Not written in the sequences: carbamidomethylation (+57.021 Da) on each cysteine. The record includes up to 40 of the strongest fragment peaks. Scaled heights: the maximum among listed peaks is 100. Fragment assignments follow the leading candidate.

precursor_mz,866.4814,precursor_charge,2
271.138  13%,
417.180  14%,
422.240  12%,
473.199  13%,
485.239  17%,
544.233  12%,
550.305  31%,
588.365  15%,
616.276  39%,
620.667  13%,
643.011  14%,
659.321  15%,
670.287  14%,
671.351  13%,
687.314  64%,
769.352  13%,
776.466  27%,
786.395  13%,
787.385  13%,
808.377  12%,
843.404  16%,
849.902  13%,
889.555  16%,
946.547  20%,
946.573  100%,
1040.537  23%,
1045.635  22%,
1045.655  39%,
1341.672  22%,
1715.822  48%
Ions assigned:
422.240  y4
550.305  y6
776.466  y8
889.555  y9
946.573  y10
1045.635  y11
271.138  b3
485.239  b5
616.276  b6
687.314  b7
786.395  b8
843.404  b9
670.287  b7-NH3
769.352  b8-NH3
659.321  a7
417.180  internal-VDMA
Candidate peptides:
#1 GNVVDMAVGIIIGAAFGK, 99%
Modified residues: none | Chemical formula: C78H130N20O22S | Error: +5.4 ppm | Explained intensity: 61% | Bonds covered: 9 of 17

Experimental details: Proteins were proteolysed with trypsin. Measurements were performed with timsTOF HT as the instrument.